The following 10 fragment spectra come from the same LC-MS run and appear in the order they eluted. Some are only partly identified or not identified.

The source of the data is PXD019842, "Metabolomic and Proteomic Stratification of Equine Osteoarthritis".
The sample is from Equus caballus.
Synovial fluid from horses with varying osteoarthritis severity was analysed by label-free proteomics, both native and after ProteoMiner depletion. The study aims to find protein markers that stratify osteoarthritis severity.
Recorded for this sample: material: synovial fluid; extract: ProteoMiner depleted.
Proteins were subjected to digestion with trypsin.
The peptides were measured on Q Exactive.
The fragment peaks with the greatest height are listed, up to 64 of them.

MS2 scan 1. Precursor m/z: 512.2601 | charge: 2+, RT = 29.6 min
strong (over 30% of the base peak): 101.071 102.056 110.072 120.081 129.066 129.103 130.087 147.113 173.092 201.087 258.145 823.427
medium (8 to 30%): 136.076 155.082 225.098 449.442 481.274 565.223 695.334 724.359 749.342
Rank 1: AEVQDALQK + a sodium ion in place of a proton (+21.982 Da) (site open)
Confidence: 90%
Close rivals: none
Protein match: C4a anaphylatoxin (LOC100059239, A0A9L0R7H5)
Interpreted peaks:
* 147.11 = y1 +K
* 724.36 = y6
* 823.43 = y7 +V
* 201.09 = b2 +AE
* 565.22 = b5 +VQD[Cation:Na]
* 749.34 = b7 +AL
* 129.10 = y1-H2O
* 130.09 = y1-NH3
* 258.15 = y2-NH3
* 173.09 = a2
* 101.07 = imm Q
* 102.06 = imm E

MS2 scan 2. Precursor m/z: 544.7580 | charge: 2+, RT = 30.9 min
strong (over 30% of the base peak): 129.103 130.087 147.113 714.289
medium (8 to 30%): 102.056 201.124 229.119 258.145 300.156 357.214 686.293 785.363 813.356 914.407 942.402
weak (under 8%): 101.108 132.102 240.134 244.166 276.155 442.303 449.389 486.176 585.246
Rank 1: C[Pyro-carbamidomethyl]EGRVEVEK
Confidence: 70%
Close rivals: none of these - 30%
Interpreted peaks:
* 147.11 = y1 +K
* 276.16 = y2 +E
* 486.18 = b4
* 585.25 = b5 +V
* 714.29 = b6 +E
* 813.36 = b7 +V
* 942.40 = b8 +E
* 129.10 = y1-H2O
* 130.09 = y1-NH3
* 258.15 = y2-H2O
* 357.21 = y3-H2O
* 686.29 = a6
* 785.36 = a7
* 914.41 = a8
* 201.12 = int(VE-CO)
* 229.12 = int(VE)
* 101.11 = imm K
* 102.06 = imm E

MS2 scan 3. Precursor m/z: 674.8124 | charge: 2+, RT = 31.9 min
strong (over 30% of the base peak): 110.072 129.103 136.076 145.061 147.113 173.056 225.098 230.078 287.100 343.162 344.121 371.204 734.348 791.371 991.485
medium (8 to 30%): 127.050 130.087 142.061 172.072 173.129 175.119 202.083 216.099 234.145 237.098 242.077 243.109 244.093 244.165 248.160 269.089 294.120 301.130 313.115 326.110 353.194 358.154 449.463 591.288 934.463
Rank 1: [Carbamidomethyl]-DGGGASLAEYHSK
Confidence: 50%
Close rivals: D[Carbamidomethyl]GGGASLAEYHSK - 5%; none of these - 45%
These differ only in where the modification sits.
Interpreted peaks (first sequence):
* 147.11 = y1 +K
* 234.15 = y2 +S
* 371.20 = y3 +H
* 734.35 = y6 +AEY
* 934.46 = y8 +SL
* 173.06 = b1 +[Carbamidomethyl]-D
* 230.08 = b2 +G
* 287.10 = b3 +G
* 344.12 = b4 +G
* 129.10 = y1-H2O
* 130.09 = y1-NH3
* 353.19 = y3-H2O
* 269.09 = b3-H2O
* 326.11 = b4-H2O
* 145.06 = a1
* 202.08 = a2
* 172.07 = int(GGG)
* 216.10 = int(GAS)
* 225.10 = int(HS)
* 243.11 = int(GGGA)
* 301.13 = int(YH)
* 110.07 = imm H
* 136.08 = imm Y

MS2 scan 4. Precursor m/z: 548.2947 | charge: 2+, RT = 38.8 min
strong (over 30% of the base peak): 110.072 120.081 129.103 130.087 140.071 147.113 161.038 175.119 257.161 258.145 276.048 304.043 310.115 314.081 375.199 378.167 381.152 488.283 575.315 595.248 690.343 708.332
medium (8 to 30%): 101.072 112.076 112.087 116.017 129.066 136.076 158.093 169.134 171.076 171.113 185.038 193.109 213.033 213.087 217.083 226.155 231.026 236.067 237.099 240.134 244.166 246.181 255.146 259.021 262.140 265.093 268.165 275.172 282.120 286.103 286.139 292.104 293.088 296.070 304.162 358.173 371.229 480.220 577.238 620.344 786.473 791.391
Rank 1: DH[Carbamidomethyl]AVDLIQK
Confidence: 50%
Close rivals: [Carbamidomethyl]-DHAVDLIQK - 20%; D[Carbamidomethyl]HAVDLIQK - 5%; none of these - 25%
These differ only in where the modification sits.
Interpreted peaks (first sequence):
* 147.11 = y1 +K
* 275.17 = y2 +Q
* 786.47 = y7
* 310.12 = b2 +DH[Carbamidomethyl]
* 381.15 = b3 +A
* 480.22 = b4 +V
* 595.25 = b5 +D
* 708.33 = b6 +L
* 129.10 = y1-H2O
* 130.09 = y1-NH3
* 257.16 = y2-H2O
* 258.15 = y2-NH3
* 371.23 = y3-NH3
* 292.10 = b2-H2O
* 577.24 = b5-H2O
* 282.12 = a2
* 286.14 = int(AVD)
* 101.07 = imm Q
* 110.07 = imm H

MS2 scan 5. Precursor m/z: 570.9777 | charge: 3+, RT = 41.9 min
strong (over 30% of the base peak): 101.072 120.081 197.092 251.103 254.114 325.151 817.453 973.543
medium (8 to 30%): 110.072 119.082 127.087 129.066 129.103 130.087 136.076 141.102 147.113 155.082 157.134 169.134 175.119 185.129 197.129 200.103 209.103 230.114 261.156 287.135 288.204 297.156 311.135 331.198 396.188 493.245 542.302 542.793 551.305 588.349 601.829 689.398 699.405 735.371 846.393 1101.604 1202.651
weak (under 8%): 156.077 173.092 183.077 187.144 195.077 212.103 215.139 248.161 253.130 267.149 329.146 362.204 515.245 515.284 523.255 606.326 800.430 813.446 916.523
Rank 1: VN[Ammonia-loss]GAAITQGVQTTRPSK
Confidence: 75%
Close rivals: none of these - 25%
Interpreted peaks:
* 147.11 = y1 +K
* 331.20 = y3 +PS
* 588.35 = y5 +TR
* 689.40 = y6 +T
* 817.45 = y7 +Q
* 916.52 = y8 +V
* 973.54 = y9 +G
* 1101.60 = y10 +Q
* 551.31 = y10^2+
* 1202.65 = y11 +T
* 601.83 = y11^2+
* 197.09 = b2 +VN[Ammonia-loss]
* 254.11 = b3 +G
* 325.15 = b4 +A
* 396.19 = b5 +A
* 129.10 = y1-H2O
* 130.09 = y1-NH3
* 800.43 = y7-NH3
* 542.30 = y10-H2O^2+
* 542.79 = y10-NH3^2+
* 297.16 = a4
* 129.07 = int(GA)
* 157.13 = int(AI-CO)
* 185.13 = int(AI)
* 187.14 = int(IT-CO)
* 197.13 = int(IT-H2O)
* 200.10 = int(GAA)
* 212.10 = int(TQ-H2O)
* 215.14 = int(IT)
* 230.11 = int(TQ)
* 287.14 = int(TQG)
* 101.07 = imm Q

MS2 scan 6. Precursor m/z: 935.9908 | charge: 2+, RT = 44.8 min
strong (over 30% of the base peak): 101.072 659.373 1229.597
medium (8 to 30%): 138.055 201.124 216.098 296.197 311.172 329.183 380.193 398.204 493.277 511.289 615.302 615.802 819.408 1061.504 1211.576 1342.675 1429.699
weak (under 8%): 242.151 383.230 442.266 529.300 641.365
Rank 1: LSLGASLHMTAREDGLTV
Confidence: 60%
Close rivals: none of these - 40%
Interpreted peaks:
* 1229.60 = y11
* 615.30 = y11^2+
* 1342.68 = y12 +L
* 1429.70 = y13 +S
* 201.12 = b2 +LS
* 442.27 = b5 +LGA
* 529.30 = b6 +S
* 1211.58 = y11-H2O
* 296.20 = b3-H2O
* 511.29 = b6-H2O
* 216.10 = int(GAS)
* 242.15 = int(LGA)
* 329.18 = int(SLGA)
* 615.80 = y11^2+ isotope

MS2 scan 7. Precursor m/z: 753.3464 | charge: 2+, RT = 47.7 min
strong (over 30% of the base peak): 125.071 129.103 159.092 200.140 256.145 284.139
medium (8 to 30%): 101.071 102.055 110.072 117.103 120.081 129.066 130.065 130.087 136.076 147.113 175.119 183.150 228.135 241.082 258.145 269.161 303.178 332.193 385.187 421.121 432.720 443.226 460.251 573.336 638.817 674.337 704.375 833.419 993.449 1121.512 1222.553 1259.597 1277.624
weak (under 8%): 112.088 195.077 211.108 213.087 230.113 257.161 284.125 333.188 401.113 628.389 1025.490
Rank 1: PWTQC[Carbamidomethyl]EMLQGQK
Confidence: 99%
Close rivals: none
Protein match: Complement factor properdin (CFP, F6SP74)
Interpreted peaks:
* 147.11 = y1 +K
* 332.19 = y3 +GQ
* 460.25 = y4 +Q
* 573.34 = y5 +L
* 704.38 = y6 +M
* 833.42 = y7 +E
* 993.45 = y8 +C[Carbamidomethyl]
* 1121.51 = y9 +Q
* 1222.55 = y10 +T
* 284.14 = b2 +PW
* 385.19 = b3 +T
* 129.10 = y1-H2O
* 130.09 = y1-NH3
* 257.16 = y2-H2O
* 258.15 = y2-NH3
* 443.23 = y4-NH3
* 256.15 = a2
* 421.12 = int(C[Carbamidomethyl]EM)
* 101.07 = imm Q
* 102.06 = imm E
* 159.09 = imm W

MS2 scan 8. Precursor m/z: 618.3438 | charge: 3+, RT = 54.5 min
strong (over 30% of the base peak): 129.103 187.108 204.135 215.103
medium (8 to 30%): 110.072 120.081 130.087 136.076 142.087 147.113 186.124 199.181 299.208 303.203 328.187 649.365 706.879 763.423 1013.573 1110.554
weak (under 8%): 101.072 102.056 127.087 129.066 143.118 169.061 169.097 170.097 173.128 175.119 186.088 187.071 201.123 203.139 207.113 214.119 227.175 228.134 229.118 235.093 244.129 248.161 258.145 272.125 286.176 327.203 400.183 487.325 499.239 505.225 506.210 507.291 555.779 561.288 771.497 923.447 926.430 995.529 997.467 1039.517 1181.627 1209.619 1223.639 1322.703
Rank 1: DVLLN[Deamidated]GVQPSRADALVGK
Confidence: 98%
Close rivals: none
Protein match: Complement C3 (C3, A0A9L0RG95)
Interpreted peaks:
* 147.11 = y1 +K
* 204.14 = y2 +G
* 303.20 = y3 +V
* 487.33 = y5 +AL
* 1013.57 = y10
* 507.29 = y10^2+
* 649.37 = y13^2+ +GVQ
* 706.88 = y14^2+ +N[Deamidated]
* 763.42 = y15^2+ +L
* 215.10 = b2 +DV
* 328.19 = b3 +L
* 129.10 = y1-H2O
* 130.09 = y1-NH3
* 186.12 = y2-H2O
* 286.18 = y3-NH3
* 187.11 = a2
* 187.07 = int(AD)
* 199.18 = int(LL-CO)
* 201.12 = int(LN[Deamidated]-CO)
* 227.18 = int(LL)
* 228.13 = int(VQ)
* 229.12 = int(LN[Deamidated])
* 272.13 = int(N[Deamidated]GV)
* 400.18 = int(N[Deamidated]GVQ)
* 101.07 = imm Q

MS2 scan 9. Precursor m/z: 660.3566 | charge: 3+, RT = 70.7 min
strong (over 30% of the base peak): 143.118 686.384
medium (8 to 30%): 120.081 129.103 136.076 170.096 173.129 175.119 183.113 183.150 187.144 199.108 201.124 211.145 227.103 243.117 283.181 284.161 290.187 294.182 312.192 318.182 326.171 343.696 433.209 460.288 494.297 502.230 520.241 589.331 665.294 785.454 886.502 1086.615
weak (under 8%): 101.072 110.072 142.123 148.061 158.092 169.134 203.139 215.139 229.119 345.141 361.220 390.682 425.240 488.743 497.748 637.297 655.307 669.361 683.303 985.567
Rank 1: [Carbamidomethyl]-LFDSYPITVTVPEVVSR
Confidence: 70%
Close rivals: none of these - 30%
Interpreted peaks:
* 175.12 = y1 +R
* 361.22 = y3 +VS
* 460.29 = y4 +V
* 589.33 = y5 +E
* 686.38 = y6 +P
* 343.70 = y6^2+
* 785.45 = y7 +V
* 886.50 = y8 +T
* 985.57 = y9 +V
* 1086.62 = y10 +T
* 318.18 = b2 +[Carbamidomethyl]-LF
* 433.21 = b3 +D
* 520.24 = b4 +S
* 683.30 = b5 +Y
* 158.09 = y1-NH3
* 669.36 = y6-NH3
* 502.23 = b4-H2O
* 665.29 = b5-H2O
* 143.12 = a1
* 290.19 = a2
* 655.31 = a5
* 173.13 = int(TV-CO)
* 183.11 = int(TV-H2O)
* 183.15 = int(PI-CO)
* 187.14 = int(IT-CO)
* 199.11 = int(PE-CO)
* 201.12 = int(TV)
* 211.15 = int(PI)
* 215.14 = int(IT)
* 227.10 = int(PE)
* 229.12 = int(EV)
* 294.18 = int(PIT-H2O)
* 312.19 = int(PIT)
* 326.17 = int(VPE)
* 425.24 = int(VPEV)
* 120.08 = imm F
* 136.08 = imm Y

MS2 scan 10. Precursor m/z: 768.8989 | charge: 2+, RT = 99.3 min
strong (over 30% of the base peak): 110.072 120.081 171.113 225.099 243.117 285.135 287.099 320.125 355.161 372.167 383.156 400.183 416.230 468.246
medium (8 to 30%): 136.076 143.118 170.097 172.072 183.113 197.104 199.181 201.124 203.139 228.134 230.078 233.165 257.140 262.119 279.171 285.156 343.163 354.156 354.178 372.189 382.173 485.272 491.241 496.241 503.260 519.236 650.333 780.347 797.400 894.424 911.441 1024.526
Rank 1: IGNDLLNFFSHFI
Confidence: 99%
Close rivals: none
Protein match: Apolipoprotein A-II (APOA2, P83704)
Termini: one end was not made by the enzyme
Interpreted peaks:
* 279.17 = y2 +FI
* 416.23 = y3 +H
* 503.26 = y4 +S
* 650.33 = y5 +F
* 797.40 = y6 +F
* 911.44 = y7 +N
* 1024.53 = y8 +L
* 171.11 = b2 +IG
* 285.16 = b3 +N
* 400.18 = b4 +D
* 894.42 = y7-NH3
* 382.17 = b4-H2O
* 383.16 = b4-NH3
* 496.24 = b5-NH3
* 143.12 = a2
* 372.19 = a4
* 172.07 = int(GN)
* 197.10 = int(SH-CO)
* 225.10 = int(SH)
* 228.13 = int(LN)
* 230.08 = int(ND)
* 257.14 = int(HF-CO)
* 262.12 = int(NF)
* 285.14 = int(HF)
* 287.10 = int(GND)
* 343.16 = int(NDL)
* 354.16 = int(FSH-H2O)
* 372.17 = int(FSH)
* 519.24 = int(FFSH)
* 110.07 = imm H
* 120.08 = imm F